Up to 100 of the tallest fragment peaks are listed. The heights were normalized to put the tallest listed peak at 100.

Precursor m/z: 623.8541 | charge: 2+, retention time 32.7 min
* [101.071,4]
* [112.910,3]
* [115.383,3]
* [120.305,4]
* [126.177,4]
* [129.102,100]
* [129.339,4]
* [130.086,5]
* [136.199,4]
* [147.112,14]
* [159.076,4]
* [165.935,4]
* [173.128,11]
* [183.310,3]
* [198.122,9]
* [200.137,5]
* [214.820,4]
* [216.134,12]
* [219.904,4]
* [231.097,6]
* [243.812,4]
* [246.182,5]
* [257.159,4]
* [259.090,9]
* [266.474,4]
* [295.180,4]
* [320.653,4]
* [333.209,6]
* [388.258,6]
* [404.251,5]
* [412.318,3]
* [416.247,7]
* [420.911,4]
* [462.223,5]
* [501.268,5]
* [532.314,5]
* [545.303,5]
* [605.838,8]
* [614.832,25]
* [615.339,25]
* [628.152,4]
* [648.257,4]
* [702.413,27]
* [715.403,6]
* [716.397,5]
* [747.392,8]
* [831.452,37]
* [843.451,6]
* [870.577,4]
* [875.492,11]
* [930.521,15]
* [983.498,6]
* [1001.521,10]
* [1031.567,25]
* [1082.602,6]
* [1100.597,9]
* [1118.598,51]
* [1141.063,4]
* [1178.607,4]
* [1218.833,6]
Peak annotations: 101.07 Imm-Q, 129.10 y1-H2O, 130.09 y1-NH3, 147.11 y1, 159.08 internal-AS, 198.12 b2-H2O, 216.13 b2, 246.18 y2, 333.21 y3, 404.25 y4, 416.25 b4, 501.27 b10^2+, 532.31 y5, 545.30 b5, 615.34 prec-NH3^2+, 702.41 y7, 715.40 b7, 831.45 y8, 843.45 b8, 930.52 y9, 983.50 b10-H2O, 1001.52 b10, 1031.57 y10, 1082.60 b11-H2O, 1100.60 b11, 1118.60 y11
Proposed peptide: KSTVEGIQASVK (high, 99%)
Calculated mass: 1245.6929 Da
Mass error: +0.6 ppm
Share of listed intensity explained: 68%
Observed mass: 1245.694 Da

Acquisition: Sampled organism(s): Homo sapiens. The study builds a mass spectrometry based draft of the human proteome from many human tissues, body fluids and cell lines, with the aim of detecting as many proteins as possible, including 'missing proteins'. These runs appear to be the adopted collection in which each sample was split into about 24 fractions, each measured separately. Frag. method: HCD.